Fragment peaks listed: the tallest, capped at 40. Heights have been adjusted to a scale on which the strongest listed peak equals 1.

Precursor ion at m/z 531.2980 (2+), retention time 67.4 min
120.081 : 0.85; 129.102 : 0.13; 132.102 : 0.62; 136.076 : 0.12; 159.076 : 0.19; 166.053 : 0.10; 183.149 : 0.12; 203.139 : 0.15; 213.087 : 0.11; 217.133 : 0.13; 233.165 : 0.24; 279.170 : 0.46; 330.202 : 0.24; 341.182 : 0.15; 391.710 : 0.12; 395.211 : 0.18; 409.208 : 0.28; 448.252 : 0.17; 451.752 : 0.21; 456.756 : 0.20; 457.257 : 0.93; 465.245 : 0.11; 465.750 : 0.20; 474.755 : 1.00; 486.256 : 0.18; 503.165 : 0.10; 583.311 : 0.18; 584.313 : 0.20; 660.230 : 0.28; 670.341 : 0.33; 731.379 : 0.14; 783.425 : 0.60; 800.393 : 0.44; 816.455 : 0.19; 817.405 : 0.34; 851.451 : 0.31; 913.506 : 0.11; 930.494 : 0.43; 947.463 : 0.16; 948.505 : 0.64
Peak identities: 132.102 is y1, 279.170 is y2, 851.451 is y7, 948.505 is y8, 474.755 is y8(2+), 783.425 is b7, 930.494 is b8, 465.750 is b8(2+), 183.149 is a2, 341.182 is PKD internal, 670.341 is PKDTEV internal, 120.081 is F immonium
Top hit: IPKDTEVFL (prob. 0.70); or LPDKTVEFL (prob. 0.10)
The fragments do not clearly separate these candidates.
Observed mass: 1060.581 Da

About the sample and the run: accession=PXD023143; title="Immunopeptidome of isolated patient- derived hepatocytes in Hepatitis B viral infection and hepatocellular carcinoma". This one is from Homo sapiens. Conditions of this sample: extract: HLA-I bound peptides (immunoprecipitation). There was no protease digestion in this experiment. MS instrument: Orbitrap Fusion Lumos | fragmentation: HCD.